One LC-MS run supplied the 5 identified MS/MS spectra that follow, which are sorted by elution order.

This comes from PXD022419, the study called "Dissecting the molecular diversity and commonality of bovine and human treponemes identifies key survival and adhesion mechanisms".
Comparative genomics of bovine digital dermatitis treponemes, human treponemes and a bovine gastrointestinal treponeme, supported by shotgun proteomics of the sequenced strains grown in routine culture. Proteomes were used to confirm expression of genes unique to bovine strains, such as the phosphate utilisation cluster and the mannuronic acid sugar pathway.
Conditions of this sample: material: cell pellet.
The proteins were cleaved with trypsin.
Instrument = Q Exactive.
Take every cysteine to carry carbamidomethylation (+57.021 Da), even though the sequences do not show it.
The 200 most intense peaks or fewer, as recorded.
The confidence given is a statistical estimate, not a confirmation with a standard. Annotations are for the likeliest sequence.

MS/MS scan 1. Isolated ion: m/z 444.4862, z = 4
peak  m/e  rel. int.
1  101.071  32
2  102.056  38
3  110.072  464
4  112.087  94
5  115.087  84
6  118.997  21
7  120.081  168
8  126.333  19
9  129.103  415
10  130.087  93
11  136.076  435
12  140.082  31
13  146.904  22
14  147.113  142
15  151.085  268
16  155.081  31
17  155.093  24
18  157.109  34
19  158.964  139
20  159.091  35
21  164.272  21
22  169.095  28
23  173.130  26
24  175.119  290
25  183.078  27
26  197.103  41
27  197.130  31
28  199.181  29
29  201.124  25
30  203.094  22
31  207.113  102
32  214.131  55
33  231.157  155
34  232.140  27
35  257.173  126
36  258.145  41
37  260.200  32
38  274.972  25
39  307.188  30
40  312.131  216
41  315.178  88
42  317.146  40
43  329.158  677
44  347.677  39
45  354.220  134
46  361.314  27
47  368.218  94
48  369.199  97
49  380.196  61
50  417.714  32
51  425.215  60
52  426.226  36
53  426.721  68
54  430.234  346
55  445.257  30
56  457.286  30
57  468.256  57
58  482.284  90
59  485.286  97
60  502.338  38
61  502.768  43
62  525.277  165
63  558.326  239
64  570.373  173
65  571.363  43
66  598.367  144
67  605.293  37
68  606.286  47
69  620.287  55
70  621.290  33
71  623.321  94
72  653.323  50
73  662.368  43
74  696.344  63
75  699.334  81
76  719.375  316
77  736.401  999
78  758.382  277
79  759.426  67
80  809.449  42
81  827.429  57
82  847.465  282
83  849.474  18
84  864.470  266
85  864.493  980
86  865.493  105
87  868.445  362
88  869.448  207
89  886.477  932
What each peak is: 175.119 y1 +R, 369.199 y3 +GH, 482.284 y4 +L, 485.286 b4, 598.367 b5 +L, 368.218 b6 2+ +H, 864.470 b7 +E, 468.256 b8 2+ +A, 525.277 b9 2+ +N, 157.109 y1-H2O, 457.286 a4, 570.373 a5, 101.071 imm. Q, 102.056 imm. E, 110.072 imm. H, 112.087 imm. R-NH3
Peptide matches:
* RVTQLHEANPM[Oxidation]LGHR - highly likely
PTMs: oxidation on M11 | Theoretical neutral mass: 1773.9057 Da | Cleavages seen: 9 of 14

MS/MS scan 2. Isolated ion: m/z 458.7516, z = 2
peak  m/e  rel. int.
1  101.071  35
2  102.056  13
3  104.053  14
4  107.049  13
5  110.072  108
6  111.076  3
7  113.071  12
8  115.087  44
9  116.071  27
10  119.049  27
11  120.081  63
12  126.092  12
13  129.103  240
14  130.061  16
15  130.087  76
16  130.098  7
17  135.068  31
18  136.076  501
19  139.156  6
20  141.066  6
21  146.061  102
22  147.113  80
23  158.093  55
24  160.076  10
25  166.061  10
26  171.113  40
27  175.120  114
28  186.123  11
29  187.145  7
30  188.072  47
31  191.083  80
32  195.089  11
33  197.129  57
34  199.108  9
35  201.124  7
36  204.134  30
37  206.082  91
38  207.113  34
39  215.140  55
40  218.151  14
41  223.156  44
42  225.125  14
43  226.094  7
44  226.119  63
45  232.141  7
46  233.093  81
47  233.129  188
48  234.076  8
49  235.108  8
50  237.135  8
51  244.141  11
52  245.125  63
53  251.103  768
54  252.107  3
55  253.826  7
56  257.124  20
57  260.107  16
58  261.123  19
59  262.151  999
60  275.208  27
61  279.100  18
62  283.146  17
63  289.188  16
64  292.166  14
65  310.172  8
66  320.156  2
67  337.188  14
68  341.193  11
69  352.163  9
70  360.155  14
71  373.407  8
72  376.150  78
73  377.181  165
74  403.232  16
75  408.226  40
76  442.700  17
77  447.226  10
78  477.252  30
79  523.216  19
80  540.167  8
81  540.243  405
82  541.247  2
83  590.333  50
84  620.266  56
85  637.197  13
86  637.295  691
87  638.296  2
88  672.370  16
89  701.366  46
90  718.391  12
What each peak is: 147.113 y1 +K, 218.151 y2 +A, 289.188 y3 +A, 477.252 y5 +GM, 590.333 y6 +L, 718.391 y7 +Q, 408.226 y8 2+ +P, 199.108 b2 +TP, 129.103 y1-H2O, 130.087 y1-NH3, 201.124 y2-NH3, 701.366 y7-NH3, 171.113 a2, 101.071 imm. Q, 104.053 imm. M
Peptide matches:
* TPQLGMAAK - highly likely
PTMs: none | Theoretical neutral mass: 915.4848 Da | Cleavages seen: 7 of 8
Probable co-eluting peptide: DYPYDSR, 2+, precursor 458.20. Ions: 175.120 y1, 262.151 y2, 279.100 b2, 376.150 b3, 377.181 y3, 540.243 y4, 637.295 y5

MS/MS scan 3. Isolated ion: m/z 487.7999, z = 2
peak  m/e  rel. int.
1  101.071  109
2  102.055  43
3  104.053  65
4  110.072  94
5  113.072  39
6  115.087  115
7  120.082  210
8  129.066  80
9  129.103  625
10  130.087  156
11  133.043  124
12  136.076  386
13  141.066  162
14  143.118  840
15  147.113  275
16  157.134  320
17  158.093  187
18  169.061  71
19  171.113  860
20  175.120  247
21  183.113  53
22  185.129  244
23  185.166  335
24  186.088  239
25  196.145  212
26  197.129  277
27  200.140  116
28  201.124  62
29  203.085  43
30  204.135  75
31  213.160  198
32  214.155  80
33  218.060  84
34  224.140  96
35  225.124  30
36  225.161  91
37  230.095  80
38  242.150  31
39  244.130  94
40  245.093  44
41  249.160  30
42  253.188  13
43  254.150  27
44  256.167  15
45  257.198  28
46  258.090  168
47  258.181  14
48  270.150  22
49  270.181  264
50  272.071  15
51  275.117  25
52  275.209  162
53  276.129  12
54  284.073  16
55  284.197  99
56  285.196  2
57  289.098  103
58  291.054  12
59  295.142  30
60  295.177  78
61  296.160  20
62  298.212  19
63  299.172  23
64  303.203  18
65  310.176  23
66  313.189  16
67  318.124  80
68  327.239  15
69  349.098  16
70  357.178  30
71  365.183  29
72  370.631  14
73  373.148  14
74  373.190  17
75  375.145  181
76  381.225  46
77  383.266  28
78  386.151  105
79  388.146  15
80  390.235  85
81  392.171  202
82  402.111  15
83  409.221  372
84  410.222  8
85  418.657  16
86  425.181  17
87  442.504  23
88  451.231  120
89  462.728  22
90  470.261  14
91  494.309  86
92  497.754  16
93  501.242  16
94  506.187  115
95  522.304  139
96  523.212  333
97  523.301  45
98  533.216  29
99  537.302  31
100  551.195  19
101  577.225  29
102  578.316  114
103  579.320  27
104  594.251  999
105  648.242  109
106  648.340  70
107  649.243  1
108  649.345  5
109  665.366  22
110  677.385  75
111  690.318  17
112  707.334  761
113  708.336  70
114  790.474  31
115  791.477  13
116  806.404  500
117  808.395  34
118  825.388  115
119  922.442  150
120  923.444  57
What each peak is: 147.113 y1 +K, 204.135 y2 +G, 303.203 y3 +V, 390.235 y4 +S, 578.316 y6 +ST, 677.385 y7 +V, 790.474 y8 +L, 185.129 b2 +AL, 298.212 b3 +L, 129.103 y1-H2O, 130.087 y1-NH3, 157.134 a2, 579.320 y6 M+1, 791.477 y8 M+1
Peptide matches:
* ALLVSTSVGK - highly likely
PTMs: none | Theoretical neutral mass: 973.5808 Da | Cleavages seen: 7 of 9
Probable co-eluting peptide: AVVLAMGCR, 2+, precursor 488.76. Ions: 171.113 b2, 175.120 y1, 270.181 b3, 383.266 b4, 392.171 y3, 523.212 y4, 594.251 y5, 707.334 y6, 806.404 y7

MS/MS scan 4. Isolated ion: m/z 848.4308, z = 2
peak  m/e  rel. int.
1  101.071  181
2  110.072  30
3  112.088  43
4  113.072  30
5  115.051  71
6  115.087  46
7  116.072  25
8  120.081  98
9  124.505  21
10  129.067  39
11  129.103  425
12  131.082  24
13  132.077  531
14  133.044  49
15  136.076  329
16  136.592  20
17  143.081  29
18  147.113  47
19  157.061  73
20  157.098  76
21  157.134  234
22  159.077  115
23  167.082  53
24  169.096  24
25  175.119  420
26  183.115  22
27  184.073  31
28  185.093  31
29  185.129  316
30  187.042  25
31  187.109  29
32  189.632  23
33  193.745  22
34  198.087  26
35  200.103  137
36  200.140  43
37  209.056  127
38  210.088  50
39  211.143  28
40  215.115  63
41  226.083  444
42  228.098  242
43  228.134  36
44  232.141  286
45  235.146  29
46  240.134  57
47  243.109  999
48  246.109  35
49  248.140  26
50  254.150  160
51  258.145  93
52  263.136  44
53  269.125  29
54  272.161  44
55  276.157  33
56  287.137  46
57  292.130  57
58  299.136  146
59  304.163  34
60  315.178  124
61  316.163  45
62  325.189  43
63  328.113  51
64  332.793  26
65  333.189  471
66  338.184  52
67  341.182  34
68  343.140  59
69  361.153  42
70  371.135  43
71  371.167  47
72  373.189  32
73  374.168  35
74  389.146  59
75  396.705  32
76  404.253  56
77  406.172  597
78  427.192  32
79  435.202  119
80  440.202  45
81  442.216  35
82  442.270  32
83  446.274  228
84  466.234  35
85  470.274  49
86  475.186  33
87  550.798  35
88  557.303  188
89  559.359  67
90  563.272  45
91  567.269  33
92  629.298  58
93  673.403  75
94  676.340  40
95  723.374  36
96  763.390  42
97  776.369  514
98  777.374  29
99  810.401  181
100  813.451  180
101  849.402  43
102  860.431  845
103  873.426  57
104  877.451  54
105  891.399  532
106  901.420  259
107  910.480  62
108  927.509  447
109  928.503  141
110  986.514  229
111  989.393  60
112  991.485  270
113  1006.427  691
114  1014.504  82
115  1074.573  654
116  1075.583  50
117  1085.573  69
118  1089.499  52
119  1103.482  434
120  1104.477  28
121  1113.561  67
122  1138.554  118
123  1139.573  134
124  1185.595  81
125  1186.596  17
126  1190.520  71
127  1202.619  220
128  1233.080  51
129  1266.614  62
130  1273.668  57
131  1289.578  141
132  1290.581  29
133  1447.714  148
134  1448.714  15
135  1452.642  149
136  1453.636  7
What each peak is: 175.119 y1 +R, 232.141 y2 +G, 333.189 y3 +T, 446.274 y4 +L, 559.359 y5 +L, 673.403 y6 +N, 877.451 y8 +GM[Oxidation], 991.485 y9 +N, 1138.554 y10 +F, 1266.614 y11 +Q, 185.129 b2 +IA, 272.161 b3 +S, 215.115 y2-NH3, 315.178 y3-H2O, 316.163 y3-NH3, 860.431 y8-NH3, 1074.573 y10-CH4SO, 1273.668 y12-CH4SO, 254.150 b3-H2O, 341.182 b4-H2O, 1006.427 b10-NH3, 1447.714 b14-NH3, 157.134 a2, 228.098 ASS-H2O internal, 246.109 ASS internal, 269.125 SAQ-H2O internal, 287.137 SAQ internal, 374.168 SSAQ internal, 442.270 NLLT internal, 101.071 imm. Q, 112.088 imm. R-NH3, 120.081 imm. F, 1075.583 y10-CH4SO M+1, 1448.714 b14-NH3 M+1
Peptide matches:
* IASSAQFNGM[Oxidation]NLLTGR - almost certain
PTMs: oxidation on M10 | Theoretical neutral mass: 1694.8410 Da | Cleavages seen: 12 of 15

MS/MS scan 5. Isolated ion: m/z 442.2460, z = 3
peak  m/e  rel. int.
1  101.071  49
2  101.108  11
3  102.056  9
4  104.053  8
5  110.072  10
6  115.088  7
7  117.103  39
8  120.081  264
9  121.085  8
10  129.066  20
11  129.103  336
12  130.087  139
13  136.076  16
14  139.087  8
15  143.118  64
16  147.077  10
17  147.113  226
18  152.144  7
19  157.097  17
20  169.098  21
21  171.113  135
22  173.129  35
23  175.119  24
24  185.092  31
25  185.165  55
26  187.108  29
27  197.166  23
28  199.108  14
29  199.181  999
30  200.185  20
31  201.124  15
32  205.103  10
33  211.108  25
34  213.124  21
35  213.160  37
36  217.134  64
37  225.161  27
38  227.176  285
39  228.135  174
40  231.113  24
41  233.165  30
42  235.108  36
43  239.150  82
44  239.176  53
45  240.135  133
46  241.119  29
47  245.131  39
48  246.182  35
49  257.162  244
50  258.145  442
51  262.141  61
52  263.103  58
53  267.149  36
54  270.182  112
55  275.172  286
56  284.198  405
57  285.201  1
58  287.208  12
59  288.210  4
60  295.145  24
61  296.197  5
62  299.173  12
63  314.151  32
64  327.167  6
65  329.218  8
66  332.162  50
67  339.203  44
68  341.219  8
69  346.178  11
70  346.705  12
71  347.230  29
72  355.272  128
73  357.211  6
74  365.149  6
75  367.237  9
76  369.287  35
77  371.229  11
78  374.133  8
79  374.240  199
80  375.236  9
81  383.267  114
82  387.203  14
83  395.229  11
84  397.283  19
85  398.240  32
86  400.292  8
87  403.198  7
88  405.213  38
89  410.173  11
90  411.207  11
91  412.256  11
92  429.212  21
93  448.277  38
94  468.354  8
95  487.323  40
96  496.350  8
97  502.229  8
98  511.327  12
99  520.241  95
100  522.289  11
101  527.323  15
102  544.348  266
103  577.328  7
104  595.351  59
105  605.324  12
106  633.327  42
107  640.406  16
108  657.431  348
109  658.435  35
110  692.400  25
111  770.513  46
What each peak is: 147.113 y1 +K, 246.182 y2 +V, 347.230 y3 +T, 448.277 y4 +T, 595.351 y5 +F, 692.400 y6 +P, 346.705 y6 2+, 258.145 b2 +KE, 405.213 b3 +F, 520.241 b4 +D, 633.327 b5 +L, 129.103 y1-H2O, 130.087 y1-NH3, 329.218 y3-H2O, 240.135 b2-H2O, 241.119 b2-NH3, 387.203 b3-H2O, 502.229 b4-H2O, 101.108 a1, 346.178 PFT internal, 102.056 imm. E, 120.081 imm. F, 121.085 imm. F M+1
Peptide matches:
* KEFDLPFTTVK - almost certain
PTMs: none | Theoretical neutral mass: 1323.7075 Da | Cleavages seen: 9 of 10